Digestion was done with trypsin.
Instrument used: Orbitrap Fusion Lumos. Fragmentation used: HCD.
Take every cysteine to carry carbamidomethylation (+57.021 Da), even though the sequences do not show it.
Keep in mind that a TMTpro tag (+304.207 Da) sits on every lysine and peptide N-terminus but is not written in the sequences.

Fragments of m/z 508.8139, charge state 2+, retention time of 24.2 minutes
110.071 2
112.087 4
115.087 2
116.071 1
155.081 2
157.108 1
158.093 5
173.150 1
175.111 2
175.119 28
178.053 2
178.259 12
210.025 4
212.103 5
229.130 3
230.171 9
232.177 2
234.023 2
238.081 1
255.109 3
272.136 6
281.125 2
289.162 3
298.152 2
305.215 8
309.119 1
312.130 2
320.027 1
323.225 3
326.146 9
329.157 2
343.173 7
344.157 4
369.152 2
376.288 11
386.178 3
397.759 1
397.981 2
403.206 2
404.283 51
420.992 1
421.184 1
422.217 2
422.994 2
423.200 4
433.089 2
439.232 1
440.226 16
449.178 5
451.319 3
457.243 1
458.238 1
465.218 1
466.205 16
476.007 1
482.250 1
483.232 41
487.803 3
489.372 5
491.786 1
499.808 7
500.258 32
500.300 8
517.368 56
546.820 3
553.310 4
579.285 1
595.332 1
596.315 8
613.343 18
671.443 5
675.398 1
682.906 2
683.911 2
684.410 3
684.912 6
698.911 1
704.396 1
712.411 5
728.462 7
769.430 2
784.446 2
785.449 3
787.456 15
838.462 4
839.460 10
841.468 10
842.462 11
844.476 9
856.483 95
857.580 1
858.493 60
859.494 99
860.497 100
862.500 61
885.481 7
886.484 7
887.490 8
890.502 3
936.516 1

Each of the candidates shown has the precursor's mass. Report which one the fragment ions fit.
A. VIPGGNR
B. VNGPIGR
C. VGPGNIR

A, sequence VIPGGNR. The matched b and y ions number 9 for A, 3 for B and 3 for C.

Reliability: secure
Fragment ions: 112.087 (R-NH3 immonium), 157.108 (y1-H2O), 158.093 (y1-NH3), 175.119 (y1), 212.103 (int. PGG), 272.136 (y2-NH3), 289.162 (y2), 305.215 (intact tag), 326.146 (int. PGGN), 329.157 (y3-NH3), 376.288 (a1), 386.178 (y4-NH3), 403.206 (y4), 404.283 (b1), 483.232 (y5-NH3), 489.372 (a2), 499.808 (parent-H2O++), 500.258 (y5), 500.300 (parent-NH3++), 517.368 (b2), 596.315 (y6-NH3), 613.343 (y6), 671.443 (b4), 728.462 (b5)